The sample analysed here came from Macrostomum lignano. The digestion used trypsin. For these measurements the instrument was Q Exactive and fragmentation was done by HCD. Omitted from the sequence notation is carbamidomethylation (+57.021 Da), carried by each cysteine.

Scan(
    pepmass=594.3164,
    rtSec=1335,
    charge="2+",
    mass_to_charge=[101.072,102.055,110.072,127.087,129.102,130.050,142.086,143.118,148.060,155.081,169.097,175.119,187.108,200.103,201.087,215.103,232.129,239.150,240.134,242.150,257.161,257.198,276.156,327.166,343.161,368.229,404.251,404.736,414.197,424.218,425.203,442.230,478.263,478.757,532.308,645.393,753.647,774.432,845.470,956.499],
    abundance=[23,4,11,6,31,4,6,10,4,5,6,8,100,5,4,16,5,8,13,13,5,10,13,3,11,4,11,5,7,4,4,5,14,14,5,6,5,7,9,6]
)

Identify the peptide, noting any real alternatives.
DVQAELQKKE
Confidence: 99%
Next best: none found

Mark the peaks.
101.07: imm. Q, 102.06: imm. E, 130.05: y1-H2O, 148.06: y1, 187.11: a2, 200.10: int. QA, 201.09: int. AE, 215.10: b2, 242.15: int. LQ, 257.16: int. QK, 257.20: int. KK, 276.16: y2, 343.16: b3, 404.25: y3, 414.20: b4, 442.23: int. QAEL, 478.26: y8-H2O++, 478.76: y8-NH3++, 532.31: y4, 645.39: y5, 774.43: y6, 845.47: y7, 956.50: y8-NH3

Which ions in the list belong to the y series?
y1, y2, y3, y4, y5, y6 and y7.

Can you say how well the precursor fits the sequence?
We calculate m/z 594.3170, so the error is -0.9 ppm.

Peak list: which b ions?
b2, b3 and b4.

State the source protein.
EF-hand domain-containing protein (BOX15_Mlig006345g3, A0A267GXV7), residues 178 to 187 (shared; other genes: 1).